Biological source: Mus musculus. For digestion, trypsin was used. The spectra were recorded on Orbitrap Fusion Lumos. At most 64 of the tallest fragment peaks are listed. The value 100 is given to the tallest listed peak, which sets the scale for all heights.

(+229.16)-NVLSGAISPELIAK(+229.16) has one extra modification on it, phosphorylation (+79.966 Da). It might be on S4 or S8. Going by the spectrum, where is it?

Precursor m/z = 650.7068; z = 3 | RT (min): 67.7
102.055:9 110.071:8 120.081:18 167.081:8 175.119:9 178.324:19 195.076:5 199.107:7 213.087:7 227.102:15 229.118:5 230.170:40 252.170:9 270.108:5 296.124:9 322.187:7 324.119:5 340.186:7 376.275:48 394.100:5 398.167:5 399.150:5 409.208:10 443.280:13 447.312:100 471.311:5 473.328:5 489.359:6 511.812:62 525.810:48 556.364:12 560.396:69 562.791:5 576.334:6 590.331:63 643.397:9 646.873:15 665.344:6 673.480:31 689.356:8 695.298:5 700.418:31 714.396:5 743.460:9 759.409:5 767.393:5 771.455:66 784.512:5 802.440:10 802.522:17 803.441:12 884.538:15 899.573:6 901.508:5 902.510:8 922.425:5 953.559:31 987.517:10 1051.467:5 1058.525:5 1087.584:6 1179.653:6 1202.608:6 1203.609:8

With the modification at S8, the peptide reads (+229.16)-NVLSGAIS(+79.97)PELIAK(+229.16). S8, not S4, is consistent with y8^2 at 590.331, b5 at 700.418 and b6 at 771.455.

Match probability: 0.99
What each peak is: 376.275 [y1]; 447.312 [y2]; 560.396 [y3]; 673.480 [y4]; 802.522 [y5]; 899.573 [y6]; 1179.653 [y8]; 590.331 [y8^2]; 443.280 [b2]; 556.364 [b3]; 643.397 [b4]; 700.418 [b5]; 771.455 [b6]; 884.538 [b7]; 784.512 [y5-H2O]; 953.559 [b8-H3PO4]; 743.460 [a6]; 199.107 [internal PE-CO]; 227.102 [internal PE]; 340.186 [internal PEL]; 394.100 [internal S(+79.97)PE]; 102.055 [imm(E)]; 230.170 [whole tag]